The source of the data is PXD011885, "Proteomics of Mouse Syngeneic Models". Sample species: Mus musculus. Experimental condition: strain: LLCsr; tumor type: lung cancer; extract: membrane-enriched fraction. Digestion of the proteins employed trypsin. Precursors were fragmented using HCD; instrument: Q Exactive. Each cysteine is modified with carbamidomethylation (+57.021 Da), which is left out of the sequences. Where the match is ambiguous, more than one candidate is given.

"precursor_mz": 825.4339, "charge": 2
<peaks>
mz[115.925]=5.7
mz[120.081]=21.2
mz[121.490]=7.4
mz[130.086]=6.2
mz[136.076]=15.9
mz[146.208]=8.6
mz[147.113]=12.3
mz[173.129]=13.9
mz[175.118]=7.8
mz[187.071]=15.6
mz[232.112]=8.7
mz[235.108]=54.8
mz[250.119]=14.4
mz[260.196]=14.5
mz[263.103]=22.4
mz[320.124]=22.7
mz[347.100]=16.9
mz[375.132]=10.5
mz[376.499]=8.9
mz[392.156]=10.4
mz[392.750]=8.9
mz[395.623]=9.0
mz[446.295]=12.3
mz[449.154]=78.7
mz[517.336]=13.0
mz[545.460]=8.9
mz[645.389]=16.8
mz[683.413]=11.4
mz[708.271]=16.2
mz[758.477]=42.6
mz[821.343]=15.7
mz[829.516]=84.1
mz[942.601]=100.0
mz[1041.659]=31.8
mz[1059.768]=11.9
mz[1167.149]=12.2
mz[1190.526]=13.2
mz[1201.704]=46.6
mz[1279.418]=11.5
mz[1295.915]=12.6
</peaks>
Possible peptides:
1. DFGECVIALQASVIK (very strong)
Mods: only the fixed ones
Calculated mass: 1648.8494 Da
Bond coverage: 12 of 14
Protein's organism: Mus musculus
Fragment annotation:
mz,ion
942.601,y9
829.516,y8
235.108,a2
1201.704,y11
758.477,y7
1041.659,y10
320.124,b3
263.103,b2
120.081,immonium F
347.100,internal GEC
645.389,y6
708.271,b6
821.343,b7
187.071,internal GE
260.196,y2
517.336,y5
147.113,y1
446.295,y4
130.086,y1-NH3